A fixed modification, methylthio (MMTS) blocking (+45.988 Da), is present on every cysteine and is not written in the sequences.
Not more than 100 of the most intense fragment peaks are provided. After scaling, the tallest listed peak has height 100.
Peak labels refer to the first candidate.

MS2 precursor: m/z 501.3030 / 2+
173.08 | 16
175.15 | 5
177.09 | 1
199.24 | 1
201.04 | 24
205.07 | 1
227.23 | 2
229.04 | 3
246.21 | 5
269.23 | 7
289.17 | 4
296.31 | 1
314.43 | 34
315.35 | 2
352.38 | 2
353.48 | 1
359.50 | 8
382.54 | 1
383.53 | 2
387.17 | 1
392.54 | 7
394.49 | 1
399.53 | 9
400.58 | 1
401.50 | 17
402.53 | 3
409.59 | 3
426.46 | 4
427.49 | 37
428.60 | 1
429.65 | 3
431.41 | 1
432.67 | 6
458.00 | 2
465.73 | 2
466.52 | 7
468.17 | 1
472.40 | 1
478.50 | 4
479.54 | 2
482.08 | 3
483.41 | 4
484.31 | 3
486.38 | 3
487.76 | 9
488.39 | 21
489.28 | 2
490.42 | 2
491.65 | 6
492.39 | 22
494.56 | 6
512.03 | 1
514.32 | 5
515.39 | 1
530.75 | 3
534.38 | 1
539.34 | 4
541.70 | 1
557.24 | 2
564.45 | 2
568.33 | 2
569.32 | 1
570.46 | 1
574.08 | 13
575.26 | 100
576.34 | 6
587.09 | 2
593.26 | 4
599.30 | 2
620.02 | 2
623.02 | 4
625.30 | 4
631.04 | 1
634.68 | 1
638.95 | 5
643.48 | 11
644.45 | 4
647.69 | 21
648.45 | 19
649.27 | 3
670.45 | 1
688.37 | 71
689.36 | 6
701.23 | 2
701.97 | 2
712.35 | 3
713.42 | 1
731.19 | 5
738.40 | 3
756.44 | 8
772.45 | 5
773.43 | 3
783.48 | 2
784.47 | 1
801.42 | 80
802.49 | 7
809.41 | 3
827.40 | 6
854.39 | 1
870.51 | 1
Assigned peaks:
- 575.26: y5
- 801.42: y7
- 688.37: y6
- 427.49: b4
- 314.43: b3
- 201.04: b2
- 492.39: parent-H2O 2+
- 488.39: y4
- 401.50: y7 2+
- 173.08: a2
- 643.48: b6
- 359.50: y3
- 756.44: b7
- 802.49: y7 13C
- 576.34: y5 13C
- 689.36: y6 13C
- 827.40: b8
- 246.21: y2
- 514.32: b5
- 175.15: y1
- 644.45: b6 13C
- 738.40: b7-H2O
- 489.28: y4 13C
- 428.60: b4 13C
- 515.39: b5 13C
Peptide call: SLLLSEIAR, probability 99%
Formula: C44H80N12O14; Calculated mass: 1000.5917 Da; Error: -0.2 ppm; Share of listed intensity explained: 66%; Backbone bonds with an ion: 7 of 8; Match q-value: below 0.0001; Taxon: Bemisia tabaci; Neutral mass: 1000.591 Da; Residues whose order the peaks leave open: S1-L2

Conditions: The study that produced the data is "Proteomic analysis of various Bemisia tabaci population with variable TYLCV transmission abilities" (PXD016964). organism=Bemisia tabaci. Whole-body proteomes of nine laboratory-reared whitefly populations from two cryptic species (MEAM1 and MED) differing in their ability to transmit Tomato yellow leaf curl virus were compared. The aim was to find insect and bacterial symbiont proteins associated with efficient virus transmission, with three biological and three technical replicates per population. Experimental condition: material: whole adult insects; medium: cotton seedlings. Protein cleavage by trypsin. The data come from LTQ Orbitrap Velos. Expect fragment mass errors of up to 0.5 m/z.